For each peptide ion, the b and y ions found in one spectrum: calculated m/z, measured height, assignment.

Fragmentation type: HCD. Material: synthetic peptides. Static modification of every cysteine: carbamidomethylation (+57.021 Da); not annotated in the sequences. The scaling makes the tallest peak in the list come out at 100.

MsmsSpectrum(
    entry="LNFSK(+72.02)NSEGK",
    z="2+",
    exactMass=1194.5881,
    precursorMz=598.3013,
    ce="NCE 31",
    mz_array=[147.1128, 204.1343, 228.1343, 333.1768, 367.6876, 375.2027, 411.2036, 420.2089, 432.2165, 462.2347, 484.7378, 534.2518, 734.3679, 776.3937, 821.4000, 968.4683, 1082.5112],
    intensity_array=[35, 29, 86, 16, 2, 16, 1, 29, 3, 2, 12, 65, 34, 3, 68, 100, 23],
    annotation=["y1", "y2", "b2", "y3", "y6++", "b3", "y7++", "y4", "b7++", "b4", "y8++", "y5", "y6", "b6", "y7", "y8", "y9"]
)

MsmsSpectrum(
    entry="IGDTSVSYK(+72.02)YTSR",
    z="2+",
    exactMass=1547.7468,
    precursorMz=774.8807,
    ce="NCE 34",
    mz_array=[171.1128, 175.1190, 262.1510, 286.1397, 363.1987, 387.1874, 474.2195, 488.7404, 526.2620, 573.2878, 726.3781, 889.4414, 976.4734, 1075.5419, 1162.5739, 1263.6216, 1378.6486, 1435.6699],
    intensity_array=[5, 9, 5, 12, 8, 6, 3, 1, 16, 1, 18, 25, 100, 35, 37, 14, 8, 22],
    annotation=["b2", "y1", "y2", "b3", "y3", "b4", "b5", "y7++", "y4", "b6", "y5", "y6", "y7", "y8", "y9", "y10", "y11", "y12"]
)

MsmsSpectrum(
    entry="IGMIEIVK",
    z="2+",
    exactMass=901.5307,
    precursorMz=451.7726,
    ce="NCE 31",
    mz_array=[147.1128, 171.1128, 246.1812, 302.1533, 359.2653, 366.7198, 415.2374, 488.3079, 544.2800, 601.3920, 657.3640, 732.4324, 756.4324, 789.4539],
    intensity_array=[19, 36, 13, 10, 8, 3, 1, 19, 14, 29, 1, 30, 1, 100],
    annotation=["y1", "b2", "y2", "b3", "y3", "y6++", "b4", "y4", "b5", "y5", "b6", "y6", "b7", "y7"]
)

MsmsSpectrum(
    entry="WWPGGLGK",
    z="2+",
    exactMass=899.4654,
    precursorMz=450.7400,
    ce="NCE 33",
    mz_array=[147.1128, 204.1343, 264.6606, 317.2183, 373.1659, 374.2398, 431.2613, 528.3140, 714.3933],
    intensity_array=[5, 16, 4, 8, 3, 11, 16, 100, 5],
    annotation=["y1", "y2", "y6++", "y3", "b2", "y4", "y5", "y6", "y7"]
)

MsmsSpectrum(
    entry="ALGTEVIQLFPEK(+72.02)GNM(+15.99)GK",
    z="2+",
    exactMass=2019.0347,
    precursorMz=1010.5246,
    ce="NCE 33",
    mz_array=[147.1128, 185.1284, 204.1343, 242.1499, 343.1976, 351.1697, 465.2126, 472.2402, 522.2341, 571.3086, 684.3926, 722.3502, 812.4512, 851.3928, 925.5353, 948.4455, 1095.5139, 1208.5980, 1336.6566, 1449.7406, 1548.8091],
    intensity_array=[13, 10, 8, 14, 4, 6, 8, 9, 26, 20, 5, 17, 10, 4, 3, 100, 50, 22, 11, 14, 4],
    annotation=["y1", "b2", "y2", "b3", "b4", "y3", "y4", "b5", "y5", "b6", "b7", "y6", "b8", "y7", "b9", "y8", "y9", "y10", "y11", "y12", "y13"]
)

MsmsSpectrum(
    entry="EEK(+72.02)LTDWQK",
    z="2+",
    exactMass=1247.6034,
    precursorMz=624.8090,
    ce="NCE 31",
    mz_array=[147.1128, 259.0925, 275.1714, 459.2086, 461.2507, 495.7664, 576.2776, 673.3403, 677.3253, 790.4094, 990.5255],
    intensity_array=[64, 11, 18, 36, 45, 4, 36, 2, 100, 92, 28],
    annotation=["y1", "b2", "y2", "b3", "y3", "y7++", "y4", "b5", "y5", "y6", "y7"]
)

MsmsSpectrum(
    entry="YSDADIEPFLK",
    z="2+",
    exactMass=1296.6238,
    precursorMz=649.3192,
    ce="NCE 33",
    mz_array=[147.1128, 251.1026, 260.1969, 366.1296, 407.2653, 437.1667, 504.3181, 552.1936, 633.3607, 665.2777, 746.4447, 794.3203, 861.4716, 932.5088, 1038.4415, 1047.5356, 1134.5677],
    intensity_array=[7, 21, 16, 18, 5, 2, 100, 5, 16, 1, 20, 1, 28, 23, 1, 40, 33],
    annotation=["y1", "b2", "y2", "b3", "y3", "b4", "y4", "b5", "y5", "b6", "y6", "b7", "y7", "y8", "b9", "y9", "y10"]
)

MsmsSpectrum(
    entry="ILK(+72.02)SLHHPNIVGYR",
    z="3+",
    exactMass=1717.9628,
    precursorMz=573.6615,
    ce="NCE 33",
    mz_array=[175.1190, 227.1754, 314.2074, 338.1823, 395.2037, 409.7296, 427.2915, 451.2664, 478.2591, 494.2722, 514.3235, 546.7885, 556.8142, 603.3306, 607.3562, 646.8466, 721.3992, 746.9046, 764.4665, 803.4467, 818.4519, 901.5254, 955.5108, 1092.5697, 1292.6858],
    intensity_array=[24, 13, 32, 15, 13, 14, 9, 2, 12, 14, 2, 18, 3, 4, 11, 30, 12, 83, 6, 43, 100, 5, 40, 9, 3],
    annotation=["y1", "b2", "b5++", "y2", "y3", "y7++", "b3", "b7++", "y8++", "y4", "b4", "y9++", "b9++", "y10++", "y5", "y11++", "y6", "y12++", "b6", "y13++", "y7", "b7", "y8", "y9", "y11"]
)

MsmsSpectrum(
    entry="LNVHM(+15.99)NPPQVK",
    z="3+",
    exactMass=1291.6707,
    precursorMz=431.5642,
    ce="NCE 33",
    mz_array=[147.1128, 228.1343, 236.1499, 246.1812, 284.6763, 306.1521, 327.2027, 363.1736, 374.2398, 464.2616, 471.2926, 483.7449, 533.2791, 568.3453, 590.3006, 611.2970, 682.3882, 725.3399, 829.4236, 966.4825],
    intensity_array=[46, 21, 2, 22, 11, 5, 2, 5, 17, 4, 58, 26, 4, 100, 6, 8, 24, 11, 16, 7],
    annotation=["y1", "b2", "y4++", "y2", "y5++", "b5++", "b3", "b6++", "y3", "b4", "y4", "y8++", "y9++", "y5", "y10++", "b5", "y6", "b6", "y7", "y8"]
)

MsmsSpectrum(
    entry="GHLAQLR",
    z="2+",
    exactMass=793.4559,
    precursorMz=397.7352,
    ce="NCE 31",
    mz_array=[175.1190, 195.0876, 254.1373, 288.2030, 308.1717, 369.2245, 379.2088, 416.2616, 487.2987, 507.2674, 600.3828, 737.4417],
    intensity_array=[16, 100, 1, 2, 17, 15, 3, 6, 59, 1, 88, 1],
    annotation=["y1", "b2", "b5++", "y2", "b3", "y6++", "b4", "y3", "y4", "b5", "y5", "y6"]
)